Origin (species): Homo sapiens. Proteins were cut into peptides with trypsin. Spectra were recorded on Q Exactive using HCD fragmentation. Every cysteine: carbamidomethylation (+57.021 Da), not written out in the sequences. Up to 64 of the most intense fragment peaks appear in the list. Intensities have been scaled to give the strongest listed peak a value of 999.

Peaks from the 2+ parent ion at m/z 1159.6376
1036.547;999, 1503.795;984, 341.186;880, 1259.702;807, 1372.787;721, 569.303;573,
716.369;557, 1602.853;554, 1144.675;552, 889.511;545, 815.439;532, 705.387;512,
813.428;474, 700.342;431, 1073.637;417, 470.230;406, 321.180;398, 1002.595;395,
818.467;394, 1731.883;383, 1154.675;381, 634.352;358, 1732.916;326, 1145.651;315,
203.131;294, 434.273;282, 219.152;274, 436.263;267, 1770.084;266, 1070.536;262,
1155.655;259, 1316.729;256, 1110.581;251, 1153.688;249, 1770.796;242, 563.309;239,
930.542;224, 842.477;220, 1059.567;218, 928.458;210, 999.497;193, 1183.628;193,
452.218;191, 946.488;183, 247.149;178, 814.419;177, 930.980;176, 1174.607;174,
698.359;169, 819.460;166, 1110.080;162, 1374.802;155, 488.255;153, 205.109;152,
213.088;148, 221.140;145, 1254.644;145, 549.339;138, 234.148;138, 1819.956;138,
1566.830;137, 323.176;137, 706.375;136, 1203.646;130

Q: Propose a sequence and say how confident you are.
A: {"VFPDKEVMLDAALALAAEISSK": 0.99}

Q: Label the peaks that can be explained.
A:
- 234.148: y2
- 321.180: y3
- 434.273: y4
- 563.309: y5
- 634.352: y6
- 705.387: y7
- 818.467: y8
- 889.511: y9
- 1002.595: y10
- 1073.637: y11
- 1144.675: y12
- 1259.702: y13
- 1372.787: y14
- 247.149: b2
- 716.369: b6
- 815.439: b7
- 946.488: b8
- 1059.567: b9
- 1174.607: b10
- 698.359: b6-H2O
- 928.458: b8-H2O
- 706.375: b13-H2O^2
- 219.152: a2
- 213.088: PD internal
- 341.186: PDK internal
- 470.230: PDKE internal
- 488.255: FPDK internal
- 569.303: PDKEV internal
- 700.342: PDKEVM internal

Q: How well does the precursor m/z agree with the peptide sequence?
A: The calculated m/z is 1159.6192, so the error is +15.8 ppm.

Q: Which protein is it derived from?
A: Delta(3,5)-Delta(2,4)-dienoyl-CoA isomerase, mitochondrial (ECH1, Q13011), residues 246 to 267.

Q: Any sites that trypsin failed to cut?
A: Uncut after K5; total 1.